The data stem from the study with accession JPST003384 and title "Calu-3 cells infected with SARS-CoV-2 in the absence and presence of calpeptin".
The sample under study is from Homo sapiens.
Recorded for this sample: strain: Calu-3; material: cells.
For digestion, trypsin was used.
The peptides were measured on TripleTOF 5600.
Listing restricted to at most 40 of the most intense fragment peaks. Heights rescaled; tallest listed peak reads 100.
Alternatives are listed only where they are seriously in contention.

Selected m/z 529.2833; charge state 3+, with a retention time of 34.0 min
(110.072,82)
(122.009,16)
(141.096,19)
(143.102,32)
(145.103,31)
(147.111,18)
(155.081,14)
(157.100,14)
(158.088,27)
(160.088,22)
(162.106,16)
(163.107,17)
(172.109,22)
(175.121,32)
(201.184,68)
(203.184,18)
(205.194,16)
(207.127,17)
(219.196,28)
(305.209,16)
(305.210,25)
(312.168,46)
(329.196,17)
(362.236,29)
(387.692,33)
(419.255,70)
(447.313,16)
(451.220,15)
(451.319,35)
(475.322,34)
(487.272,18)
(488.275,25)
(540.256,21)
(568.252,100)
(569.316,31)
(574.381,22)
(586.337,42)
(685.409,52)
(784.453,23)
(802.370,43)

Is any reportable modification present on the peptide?
Yes. Reportable: an iTRAQ 8-plex tag on the N-terminus and methylthio (MMTS) blocking on C2.

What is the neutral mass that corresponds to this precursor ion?
1584.828 Da, i.e. (m/z − 1.00728) × 3.

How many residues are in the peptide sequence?
12 residues.

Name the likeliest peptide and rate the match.
#1 (+304.21)-NC(+45.99)PHVVVGTPGR | 0.90

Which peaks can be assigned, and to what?
y1+ +R (175.121) | y3+ +PG (329.196) | y5+ +GT (487.272) | y6+ +V (586.337) | y7+ +V (685.409) | y8+ +V (784.453) | b1+ +(+304.21)-N (419.255) | b2+ +C(+45.99) (568.252) | b4+ +PH (802.370) | b5++ +V (451.220) | y3-NH3+ (312.168) | y6-NH3+ (569.316) | a2+ (540.256) | internal PG (155.081) | internal VG (157.100) | imm. H (110.072)

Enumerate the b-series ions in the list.
b1, b2, b4 and b5.

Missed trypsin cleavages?
Missed cleavages: none.

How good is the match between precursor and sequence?
By calculation the m/z is 529.2797, which means an error of +6.9 ppm.